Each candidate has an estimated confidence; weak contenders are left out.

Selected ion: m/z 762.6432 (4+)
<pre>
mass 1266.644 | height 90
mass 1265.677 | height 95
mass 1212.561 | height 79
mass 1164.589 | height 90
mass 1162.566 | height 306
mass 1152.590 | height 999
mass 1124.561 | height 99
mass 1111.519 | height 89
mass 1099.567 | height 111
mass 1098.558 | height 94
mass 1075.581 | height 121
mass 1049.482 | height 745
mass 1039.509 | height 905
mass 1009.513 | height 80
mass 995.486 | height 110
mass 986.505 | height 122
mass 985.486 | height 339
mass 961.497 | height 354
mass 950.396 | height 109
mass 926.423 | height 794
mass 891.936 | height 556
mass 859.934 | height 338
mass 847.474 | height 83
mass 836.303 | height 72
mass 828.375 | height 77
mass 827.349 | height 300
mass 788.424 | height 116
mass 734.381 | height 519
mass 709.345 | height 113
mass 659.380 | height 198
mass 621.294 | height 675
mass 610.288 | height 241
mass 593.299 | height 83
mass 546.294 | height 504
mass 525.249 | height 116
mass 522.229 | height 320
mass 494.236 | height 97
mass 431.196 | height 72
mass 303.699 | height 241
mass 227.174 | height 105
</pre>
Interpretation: KGYTFDDVLLIPAESHVLPNEVSM(+15.99)QTK
Confidence: 0.90
Modified residues: oxidation on M24
Elemental formula: C136H215N33O44S
Precursor error: +3.8 ppm
Bonds covered: 9 of 26
Species: Streptococcus mutans
Measured neutral mass: 3046.544 Da
Order taken from the database: K1-D7, P12-V17, P19-E21, S23-K27
Ion assignments:
227.174	LL internal
522.229	PAESH internal
525.249	y9²⁺
610.288	y5
621.294	PAESHV internal
709.345	y6
827.349	b7
859.934	y16-CH4SO²⁺
891.936	y16²⁺
926.423	b8
985.486	y9-CH4SO
1039.509	b9
1049.482	y9
1152.590	b10
1162.566	y10
1265.677	b11

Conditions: Sample: Streptococcus mutans serotype C. Conditions of this sample: material: cytoplasmic membrane; medium: Terleckyj defined medium; genotype: sfp deletion. Digestion enzyme: trypsin. Instrument for these spectra: Q Exactive HF.